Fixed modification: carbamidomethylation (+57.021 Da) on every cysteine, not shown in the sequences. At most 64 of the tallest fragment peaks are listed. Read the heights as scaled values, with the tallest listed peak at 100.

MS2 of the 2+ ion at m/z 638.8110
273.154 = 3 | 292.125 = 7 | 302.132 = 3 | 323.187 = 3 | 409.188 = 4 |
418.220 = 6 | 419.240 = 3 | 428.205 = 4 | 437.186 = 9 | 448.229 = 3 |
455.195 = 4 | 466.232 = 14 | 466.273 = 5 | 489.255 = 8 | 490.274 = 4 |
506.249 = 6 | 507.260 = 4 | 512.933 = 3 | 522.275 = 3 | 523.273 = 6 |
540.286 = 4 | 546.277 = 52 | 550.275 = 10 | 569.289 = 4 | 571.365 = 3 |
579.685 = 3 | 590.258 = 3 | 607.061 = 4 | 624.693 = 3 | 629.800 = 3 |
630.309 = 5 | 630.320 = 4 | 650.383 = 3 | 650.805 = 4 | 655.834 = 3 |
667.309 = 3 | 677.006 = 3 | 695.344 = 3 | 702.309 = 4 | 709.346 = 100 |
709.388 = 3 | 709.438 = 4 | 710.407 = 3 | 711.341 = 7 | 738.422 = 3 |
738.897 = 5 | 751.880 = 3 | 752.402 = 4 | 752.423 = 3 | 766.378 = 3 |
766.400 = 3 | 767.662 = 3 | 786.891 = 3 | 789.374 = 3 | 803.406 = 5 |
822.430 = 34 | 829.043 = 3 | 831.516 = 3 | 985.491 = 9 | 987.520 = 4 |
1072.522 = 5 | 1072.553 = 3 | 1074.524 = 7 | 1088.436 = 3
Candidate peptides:
#1 GFSYLYGAWGR [0.99]
PTMs: none; Chemical formula: C62H81N15O15; Theoretical neutral mass: 1275.6037 Da; Explained intensity: 55%; Bonds covered: 7 of 10; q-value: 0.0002; From protein: Olfactomedin-4 (OLFM4, Q6UX06); Protein's organism: Homo sapiens; Stretches of unproven order: G1-F2, W9-R11
Fragment annotation: 418.220 is y3, 489.255 is y4, 546.277 is y5, 709.346 is y6, 822.430 is y7, 985.491 is y8, 1072.522 is y9, 292.125 is b3, 455.195 is b4, 437.186 is b4-H2O, 550.275 is b5-H2O, 629.800 is parent-H2O^2

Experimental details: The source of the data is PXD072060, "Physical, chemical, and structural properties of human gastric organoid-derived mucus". Species in the dataset: Homo sapiens and Sus scrofa domesticus. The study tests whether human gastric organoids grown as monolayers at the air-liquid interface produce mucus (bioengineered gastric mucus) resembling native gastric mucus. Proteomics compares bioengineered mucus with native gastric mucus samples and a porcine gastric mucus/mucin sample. Experimental condition: material: bioengineered gastric mucus (organoid air-liquid interface monolayer); strain: gastric organoid. The protease here was trypsin. Measured on Bruker Daltonics timsTOF series.